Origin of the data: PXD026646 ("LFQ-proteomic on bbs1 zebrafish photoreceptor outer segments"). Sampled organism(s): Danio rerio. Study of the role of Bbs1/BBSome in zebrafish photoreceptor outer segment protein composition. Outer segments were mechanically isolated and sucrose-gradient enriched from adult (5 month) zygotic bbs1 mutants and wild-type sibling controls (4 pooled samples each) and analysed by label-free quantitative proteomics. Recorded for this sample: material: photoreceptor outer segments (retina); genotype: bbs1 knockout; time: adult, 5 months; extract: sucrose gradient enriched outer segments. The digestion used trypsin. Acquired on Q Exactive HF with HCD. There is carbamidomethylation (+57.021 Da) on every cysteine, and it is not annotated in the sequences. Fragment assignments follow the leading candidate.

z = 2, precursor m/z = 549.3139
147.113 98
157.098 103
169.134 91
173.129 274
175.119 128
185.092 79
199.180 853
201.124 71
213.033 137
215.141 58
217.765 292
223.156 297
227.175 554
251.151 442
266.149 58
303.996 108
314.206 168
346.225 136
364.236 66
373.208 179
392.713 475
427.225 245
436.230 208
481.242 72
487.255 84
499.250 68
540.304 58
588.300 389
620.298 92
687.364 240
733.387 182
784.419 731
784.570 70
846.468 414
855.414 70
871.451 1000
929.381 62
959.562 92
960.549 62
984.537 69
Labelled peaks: 147.11 y1, 157.10 internal-SP-CO, 173.13 internal-LS-CO, 185.09 internal-SP, 199.18 a2, 201.12 internal-LS, 227.18 b2, 314.21 b3, 373.21 y3, 392.71 y7++, 427.23 y8-H2O++, 436.23 y8++, 487.26 y4, 540.30 p-H2O++, 588.30 y5, 687.36 y6, 784.42 y7, 871.45 y8, 984.54 y9
Peptide candidates:
  LLSPVTNPEK (99%)
Elemental formula: C49H84N12O16 | Explained intensity: 66% | Bond coverage: 8 of 9 | Species: Danio rerio | Precursor neutral mass: 1096.613 Da
Probably co-isolated: HLIIGVSSDR/2 at m/z 548.81, with 175.12 y1, 251.15 b2, 364.24 b3, 620.30 y6, 733.39 y7, 846.47 y8